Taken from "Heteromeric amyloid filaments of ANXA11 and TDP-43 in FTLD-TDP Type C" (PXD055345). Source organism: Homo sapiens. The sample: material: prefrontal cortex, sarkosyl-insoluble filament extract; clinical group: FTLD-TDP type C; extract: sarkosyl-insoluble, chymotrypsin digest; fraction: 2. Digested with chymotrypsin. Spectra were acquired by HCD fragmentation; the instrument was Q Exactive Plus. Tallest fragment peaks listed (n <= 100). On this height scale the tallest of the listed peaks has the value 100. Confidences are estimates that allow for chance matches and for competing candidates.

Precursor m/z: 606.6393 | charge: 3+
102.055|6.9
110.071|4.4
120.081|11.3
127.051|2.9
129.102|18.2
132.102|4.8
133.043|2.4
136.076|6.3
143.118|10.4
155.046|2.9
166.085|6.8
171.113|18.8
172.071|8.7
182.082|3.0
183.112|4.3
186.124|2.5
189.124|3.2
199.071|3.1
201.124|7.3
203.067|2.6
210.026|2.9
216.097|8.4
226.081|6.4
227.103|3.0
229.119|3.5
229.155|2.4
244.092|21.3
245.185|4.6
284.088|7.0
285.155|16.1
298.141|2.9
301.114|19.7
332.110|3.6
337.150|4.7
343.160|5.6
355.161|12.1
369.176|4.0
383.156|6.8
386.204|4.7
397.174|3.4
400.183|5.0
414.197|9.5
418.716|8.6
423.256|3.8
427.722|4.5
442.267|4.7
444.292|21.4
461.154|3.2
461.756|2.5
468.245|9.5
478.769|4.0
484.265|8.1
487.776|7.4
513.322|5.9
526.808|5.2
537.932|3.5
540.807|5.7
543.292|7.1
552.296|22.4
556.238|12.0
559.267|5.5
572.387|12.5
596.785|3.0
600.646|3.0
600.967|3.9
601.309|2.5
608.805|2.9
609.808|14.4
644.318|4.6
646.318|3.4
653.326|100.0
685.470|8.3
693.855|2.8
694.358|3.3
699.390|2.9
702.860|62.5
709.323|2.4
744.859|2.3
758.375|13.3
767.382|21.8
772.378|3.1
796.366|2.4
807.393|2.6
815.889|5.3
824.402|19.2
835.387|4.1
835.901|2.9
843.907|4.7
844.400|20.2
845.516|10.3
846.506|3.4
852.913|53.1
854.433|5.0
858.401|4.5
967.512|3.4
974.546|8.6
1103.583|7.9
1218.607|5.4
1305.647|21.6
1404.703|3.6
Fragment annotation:
m/z 102.055: immonium E
m/z 132.102: y1
m/z 133.043: immonium C(cam)
m/z 143.118: a2
m/z 171.113: b2
m/z 172.071: int. GN
m/z 189.124: y2
m/z 201.124: int. EV-28
m/z 203.067: int. SD
m/z 216.097: int. NE-28
m/z 226.081: int. NE-18
m/z 229.119: int. EV
m/z 244.092: int. NE
m/z 285.155: b3
m/z 301.114: int. GNE
m/z 332.110: int. SDE
m/z 343.160: int. NEV
m/z 386.204: a4
m/z 397.174: b4-17
m/z 400.183: int. GNEV
m/z 414.197: b4
m/z 423.256: y7^2
m/z 444.292: y4
m/z 461.154: int. SDEE
m/z 478.769: y8-18^2
m/z 487.776: y8^2
m/z 543.292: y9-18^2
m/z 552.296: y9^2
m/z 572.387: y5
m/z 600.967: parent-17^3
m/z 609.808: y10^2
m/z 644.318: y11-18^2
m/z 653.326: y11^2
m/z 685.470: y6
m/z 693.855: y12-18^2
m/z 694.358: y12-18^2 iso1
m/z 702.860: y12^2
m/z 758.375: y13-18^2
m/z 767.382: y13^2
m/z 815.889: y14-17^2
m/z 824.402: y14^2
m/z 835.387: b15-17^2
m/z 843.907: b15^2
m/z 844.400: y15-17^2
m/z 852.913: y15^2
m/z 974.546: y8
m/z 1103.583: y9
m/z 1218.607: y10
m/z 1305.647: y11
m/z 1404.703: y12
Top candidate: LGNEVSDEEC[Carbamidomethyl]LKRVGL (0.99)
Molecular formula: C75H128N22O28S | Theoretical neutral mass: 1816.8989 Da | Share of listed intensity explained: 72% | Bond coverage: 14 of 15 | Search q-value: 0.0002 | Protein: N-acylneuraminate cytidylyltransferase (CMAS, Q8NFW8) | Protein positions: 371-386